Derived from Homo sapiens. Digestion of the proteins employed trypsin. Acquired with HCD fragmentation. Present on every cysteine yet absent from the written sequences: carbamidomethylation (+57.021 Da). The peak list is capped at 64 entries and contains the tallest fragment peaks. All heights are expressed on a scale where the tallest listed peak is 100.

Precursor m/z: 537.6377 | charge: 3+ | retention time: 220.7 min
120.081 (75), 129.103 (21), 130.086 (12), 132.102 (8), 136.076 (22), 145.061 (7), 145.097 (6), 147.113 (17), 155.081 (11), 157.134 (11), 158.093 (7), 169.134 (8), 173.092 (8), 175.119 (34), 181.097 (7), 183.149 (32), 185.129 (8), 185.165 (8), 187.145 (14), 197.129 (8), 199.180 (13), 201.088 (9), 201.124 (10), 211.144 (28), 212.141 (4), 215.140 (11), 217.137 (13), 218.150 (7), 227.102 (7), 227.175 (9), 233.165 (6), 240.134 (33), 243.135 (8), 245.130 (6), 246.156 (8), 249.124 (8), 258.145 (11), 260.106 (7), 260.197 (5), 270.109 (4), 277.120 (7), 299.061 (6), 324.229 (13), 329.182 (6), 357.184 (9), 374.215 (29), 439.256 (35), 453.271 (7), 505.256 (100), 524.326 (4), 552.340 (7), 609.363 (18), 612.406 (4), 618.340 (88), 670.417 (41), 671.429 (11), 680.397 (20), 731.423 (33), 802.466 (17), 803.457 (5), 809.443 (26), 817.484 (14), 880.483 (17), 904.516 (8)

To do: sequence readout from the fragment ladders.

Given a precursor m/z of 537.6377 and a charge of 3+, the neutral mass equals 1609.891 Da.

y-ion ladder, read starting at the C-terminus, from H2O plus a proton (19.018):
y1 175.119: +156.101 = R
y2 246.156: +71.037 = A
y3 374.215: +128.059 = Q
y4 505.256: +131.041 = M
y5 618.340: +113.084 = L/I
y6 731.423: +113.083 = L/I
y7 802.466: +71.043 = A
How far from the last y ion to MH+? 808.43 = a stretch that the mass alone does not identify

b ions read from the N-terminal end; the starting point is a proton (1.007):
b2 211.144: +210.137 = a mass that would fit L/I + P
b3 324.229: +113.085 = L/I
b4 439.256: +115.027 = D
b5 552.340: +113.084 = L/I
b6 609.363: +57.023 = G
b7 680.397: +71.034 = A
b8 809.443: +129.046 = E
b9 880.483: +71.040 = A

Combined: (210.137 Da)LDLGAEALLMQAR. These steps give only the mass of each gap. Read L as L or I.

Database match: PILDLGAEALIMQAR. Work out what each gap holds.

PI weighs 210.137, for the gap of 210.137.
Whole peptide: calculated 1609.886 Da, measured 1609.891.

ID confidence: 99%
Matched peaks:
ion	m/z
AL-CO internal	157.134
y1-NH3	158.093
AE-CO internal	173.092
y1	175.119
a2	183.149
AL internal	185.129
IL-CO internal	199.180
AE internal	201.088
b2	211.144
IM-CO internal	217.137
IL internal	227.175
IM internal	245.130
y2	246.156
MQ internal	260.106
b3	324.229
y3-NH3	357.184
y3	374.215
b4	439.256
y4	505.256
b5	552.340
b6	609.363
y5	618.340
b7	680.397
y6	731.423
y7	802.466
b8	809.443
b9	880.483